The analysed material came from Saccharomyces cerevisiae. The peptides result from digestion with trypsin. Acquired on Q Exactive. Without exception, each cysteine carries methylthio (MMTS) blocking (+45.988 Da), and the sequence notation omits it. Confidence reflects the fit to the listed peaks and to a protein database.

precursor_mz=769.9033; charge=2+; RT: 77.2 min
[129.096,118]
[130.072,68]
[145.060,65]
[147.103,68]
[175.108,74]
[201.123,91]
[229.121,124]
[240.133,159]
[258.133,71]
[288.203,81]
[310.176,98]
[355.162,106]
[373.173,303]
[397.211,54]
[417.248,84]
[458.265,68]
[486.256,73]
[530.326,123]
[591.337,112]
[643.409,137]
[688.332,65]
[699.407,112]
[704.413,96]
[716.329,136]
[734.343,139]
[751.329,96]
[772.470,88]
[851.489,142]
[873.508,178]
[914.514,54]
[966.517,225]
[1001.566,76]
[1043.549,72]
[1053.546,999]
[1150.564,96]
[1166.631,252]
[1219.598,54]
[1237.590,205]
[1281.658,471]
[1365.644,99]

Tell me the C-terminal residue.
Lysine (K)

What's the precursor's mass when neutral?
Neutral mass = 2 × (m/z − 1.00728) = 1537.792 Da.

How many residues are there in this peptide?
14 residues.

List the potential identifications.
GSIDISDFLTETIK (0.99)

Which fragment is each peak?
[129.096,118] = ?
[130.072,68] = ?
[145.060,65] = b2
[147.103,68] = ?
[175.108,74] = ?
[201.123,91] = internal SI
[229.121,124] = internal ID
[240.133,159] = b3-H2O
[258.133,71] = ?
[288.203,81] = ?
[310.176,98] = ?
[355.162,106] = b4-H2O
[373.173,303] = b4
[397.211,54] = ?
[417.248,84] = ?
[458.265,68] = a5
[486.256,73] = b5
[530.326,123] = ?
[591.337,112] = y5
[643.409,137] = ?
[688.332,65] = ?
[699.407,112] = ?
[704.413,96] = y6
[716.329,136] = ?
[734.343,139] = ?
[751.329,96] = ?
[772.470,88] = ?
[851.489,142] = y7
[873.508,178] = ?
[914.514,54] = ?
[966.517,225] = y8
[1001.566,76] = ?
[1043.549,72] = ?
[1053.546,999] = y9
[1150.564,96] = ?
[1166.631,252] = y10
[1219.598,54] = ?
[1237.590,205] = ?
[1281.658,471] = y11
[1365.644,99] = ?

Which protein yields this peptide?
Probable ATP-dependent permease (ADP1, P25371), residues 245 to 258.

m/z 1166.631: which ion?
Peak at m/z 1166.631, assigned y10: the last 10 residues (ISDFLTETIK), charge 1+.

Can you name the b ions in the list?
b2, b4 and b5.

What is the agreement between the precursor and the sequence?
Expected m/z 769.9011; deviation +2.9 ppm.